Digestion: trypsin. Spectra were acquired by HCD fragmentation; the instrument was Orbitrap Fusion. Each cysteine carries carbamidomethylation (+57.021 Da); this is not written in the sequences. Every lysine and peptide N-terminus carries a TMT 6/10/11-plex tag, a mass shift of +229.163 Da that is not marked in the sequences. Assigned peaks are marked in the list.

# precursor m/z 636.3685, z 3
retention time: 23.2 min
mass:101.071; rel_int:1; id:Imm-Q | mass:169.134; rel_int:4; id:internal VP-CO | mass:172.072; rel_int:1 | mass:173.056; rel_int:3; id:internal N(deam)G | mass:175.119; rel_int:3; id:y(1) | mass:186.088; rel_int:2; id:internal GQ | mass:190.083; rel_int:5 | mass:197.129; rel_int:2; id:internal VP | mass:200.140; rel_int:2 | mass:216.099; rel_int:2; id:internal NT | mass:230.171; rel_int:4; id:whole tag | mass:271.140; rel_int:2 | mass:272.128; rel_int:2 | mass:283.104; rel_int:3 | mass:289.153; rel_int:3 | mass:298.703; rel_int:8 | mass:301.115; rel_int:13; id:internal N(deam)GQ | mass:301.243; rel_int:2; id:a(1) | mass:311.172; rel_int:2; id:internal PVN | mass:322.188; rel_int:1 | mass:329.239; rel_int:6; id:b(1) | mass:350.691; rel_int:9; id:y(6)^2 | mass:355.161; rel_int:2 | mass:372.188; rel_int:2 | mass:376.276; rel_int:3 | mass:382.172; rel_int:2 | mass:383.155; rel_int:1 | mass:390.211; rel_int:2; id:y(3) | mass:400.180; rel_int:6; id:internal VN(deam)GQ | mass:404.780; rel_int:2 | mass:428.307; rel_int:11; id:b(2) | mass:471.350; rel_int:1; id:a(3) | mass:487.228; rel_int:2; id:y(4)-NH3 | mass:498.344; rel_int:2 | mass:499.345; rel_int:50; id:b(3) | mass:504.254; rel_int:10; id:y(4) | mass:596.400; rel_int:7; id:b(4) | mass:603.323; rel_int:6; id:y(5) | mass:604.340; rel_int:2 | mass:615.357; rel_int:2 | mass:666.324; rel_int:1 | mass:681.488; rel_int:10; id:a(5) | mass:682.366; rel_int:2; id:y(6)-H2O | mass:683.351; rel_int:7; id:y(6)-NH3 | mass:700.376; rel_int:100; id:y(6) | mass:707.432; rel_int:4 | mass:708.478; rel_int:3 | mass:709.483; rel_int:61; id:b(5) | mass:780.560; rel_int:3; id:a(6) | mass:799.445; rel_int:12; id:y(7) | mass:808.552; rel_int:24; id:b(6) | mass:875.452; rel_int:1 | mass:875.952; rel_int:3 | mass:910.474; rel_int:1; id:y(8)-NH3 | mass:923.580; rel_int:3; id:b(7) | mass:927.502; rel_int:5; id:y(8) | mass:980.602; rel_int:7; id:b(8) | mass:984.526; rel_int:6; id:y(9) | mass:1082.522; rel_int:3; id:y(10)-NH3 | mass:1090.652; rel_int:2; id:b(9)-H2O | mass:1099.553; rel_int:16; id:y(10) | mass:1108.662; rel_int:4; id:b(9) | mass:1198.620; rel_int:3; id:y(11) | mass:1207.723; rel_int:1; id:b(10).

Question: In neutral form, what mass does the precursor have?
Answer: In daltons, 1906.084, from (m/z − 1.00728) × 3.

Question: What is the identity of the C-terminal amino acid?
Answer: Arginine (R)

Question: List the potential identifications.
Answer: VVAPIVN(deam)GQVPVNTNR
How sure: 0.99
Also possible: none

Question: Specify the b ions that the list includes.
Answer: b1, b2, b3, b4, b5, b6, b7, b8, b9 and b10.